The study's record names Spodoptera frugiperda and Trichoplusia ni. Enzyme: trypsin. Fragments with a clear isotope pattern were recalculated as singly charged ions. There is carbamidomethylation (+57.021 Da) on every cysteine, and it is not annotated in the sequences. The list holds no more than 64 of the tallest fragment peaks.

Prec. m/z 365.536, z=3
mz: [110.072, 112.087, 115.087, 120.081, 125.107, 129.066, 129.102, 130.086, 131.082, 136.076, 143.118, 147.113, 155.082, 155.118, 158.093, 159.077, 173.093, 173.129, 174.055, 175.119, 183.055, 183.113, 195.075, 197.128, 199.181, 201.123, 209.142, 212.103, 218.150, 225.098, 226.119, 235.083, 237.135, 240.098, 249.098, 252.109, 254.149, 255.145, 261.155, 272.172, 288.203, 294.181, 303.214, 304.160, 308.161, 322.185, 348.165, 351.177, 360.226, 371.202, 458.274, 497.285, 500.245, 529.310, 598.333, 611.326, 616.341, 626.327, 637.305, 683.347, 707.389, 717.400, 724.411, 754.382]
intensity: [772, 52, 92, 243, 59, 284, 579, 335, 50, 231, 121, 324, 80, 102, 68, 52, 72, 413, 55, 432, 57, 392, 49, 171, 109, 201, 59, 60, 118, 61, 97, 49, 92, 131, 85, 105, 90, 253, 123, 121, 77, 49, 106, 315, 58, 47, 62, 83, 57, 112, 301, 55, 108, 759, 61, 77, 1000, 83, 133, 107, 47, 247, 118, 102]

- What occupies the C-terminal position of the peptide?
  Lysine, written K.

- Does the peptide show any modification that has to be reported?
  None.

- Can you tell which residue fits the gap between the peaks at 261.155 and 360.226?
  For a gap of 99.071, the match is valine (V), with residue mass 99.068.

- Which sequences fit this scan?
  1. EQILNHVNK [very strong]

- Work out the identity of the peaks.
    147.113 y1
  261.155 y2
  131.082 y2(2+)
  360.226 y3
  497.285 y4
  611.326 y5
  724.411 y6
  129.102 y1-H2O
  130.086 y1-NH3
  707.389 y6-NH3
  240.098 b2-H2O
  110.072 H immonium

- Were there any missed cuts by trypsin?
  None were missed.

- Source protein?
  Zinc finger protein 791 (LOC118276848, A0A9R0ERI5, Spodoptera frugiperda), residues 395 to 403; the same sequence is also encoded elsewhere (other genes: 1).

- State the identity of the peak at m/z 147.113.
  The peak at m/z 147.113 is the ion y1, which here means the last residue (K), charge 1+.